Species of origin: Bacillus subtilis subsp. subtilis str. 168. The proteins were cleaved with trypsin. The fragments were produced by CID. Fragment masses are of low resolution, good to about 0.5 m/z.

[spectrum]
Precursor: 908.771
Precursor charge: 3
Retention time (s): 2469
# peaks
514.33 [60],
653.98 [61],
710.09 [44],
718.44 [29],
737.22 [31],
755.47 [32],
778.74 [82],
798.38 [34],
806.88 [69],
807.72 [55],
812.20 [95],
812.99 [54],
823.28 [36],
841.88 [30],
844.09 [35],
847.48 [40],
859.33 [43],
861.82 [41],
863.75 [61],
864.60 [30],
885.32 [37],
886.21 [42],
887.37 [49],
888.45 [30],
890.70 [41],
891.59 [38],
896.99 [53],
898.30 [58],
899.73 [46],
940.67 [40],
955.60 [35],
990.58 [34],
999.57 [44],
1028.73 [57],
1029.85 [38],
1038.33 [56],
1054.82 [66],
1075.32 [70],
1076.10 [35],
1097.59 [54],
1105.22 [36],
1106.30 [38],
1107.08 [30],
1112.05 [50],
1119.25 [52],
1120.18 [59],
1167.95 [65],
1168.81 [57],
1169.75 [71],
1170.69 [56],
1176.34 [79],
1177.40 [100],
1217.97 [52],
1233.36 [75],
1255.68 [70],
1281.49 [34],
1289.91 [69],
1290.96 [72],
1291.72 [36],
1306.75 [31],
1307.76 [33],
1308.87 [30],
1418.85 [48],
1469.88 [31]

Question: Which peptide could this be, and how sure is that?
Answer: RIEDQLAETAQYHGINSFYNLNK (99%)

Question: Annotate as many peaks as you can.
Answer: y6 (798.38), y8 (999.57), y10 (1169.75), y11 (1306.75), y11^2 (653.98), y12 (1469.88), y19^2 (1106.30), b4 (514.33), b6 (755.47), b8 (955.60), b11 (1255.68), b12 (1418.85), b12^2 (710.09), b13^2 (778.74), b14^2 (806.88), b15^2 (863.75), b19^2 (1119.25), b20^2 (1176.34), b22^2 (1289.91), y7 or y15^2 (885.32), y10 13C (1170.69)

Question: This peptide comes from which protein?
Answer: Enolase (eno, P37869), residues 408 to 430.

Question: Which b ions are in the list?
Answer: b4, b6, b8, b11, b12, b13, b14, b15, b19, b20 and b22.